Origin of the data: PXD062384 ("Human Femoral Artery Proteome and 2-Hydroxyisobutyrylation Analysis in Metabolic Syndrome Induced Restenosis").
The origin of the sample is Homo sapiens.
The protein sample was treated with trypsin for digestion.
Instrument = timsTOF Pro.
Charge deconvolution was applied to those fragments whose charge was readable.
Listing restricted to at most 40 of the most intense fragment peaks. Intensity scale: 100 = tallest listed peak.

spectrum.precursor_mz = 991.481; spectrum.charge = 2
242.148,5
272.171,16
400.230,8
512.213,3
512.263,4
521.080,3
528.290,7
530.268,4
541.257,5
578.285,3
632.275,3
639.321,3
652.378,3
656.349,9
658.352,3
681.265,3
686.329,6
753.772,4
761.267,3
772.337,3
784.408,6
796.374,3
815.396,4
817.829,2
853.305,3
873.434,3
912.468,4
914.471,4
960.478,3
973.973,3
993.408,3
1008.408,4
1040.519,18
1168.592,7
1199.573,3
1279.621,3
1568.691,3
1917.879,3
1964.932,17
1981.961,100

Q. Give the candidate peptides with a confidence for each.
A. GLNSWQQQQQQQQQPR
Assignment confidence: almost certain, 99%
Close rivals: none

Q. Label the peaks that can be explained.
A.
  272.17 y2
  400.23 y3
  528.29 y4
  639.32 y5-NH3
  656.35 y5
  686.33 b6
  784.41 y6
  796.37 b7-H2O
  912.47 y7
  1040.52 y8
  1168.59 y9
  1279.62 y10-NH3
  1981.96 prec

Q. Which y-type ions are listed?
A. y2, y3, y4, y5, y6, y7, y8 and y9.

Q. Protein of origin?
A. Tensin-1 (TNS1, Q9HBL0), residues 771 to 786.

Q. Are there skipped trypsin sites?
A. None.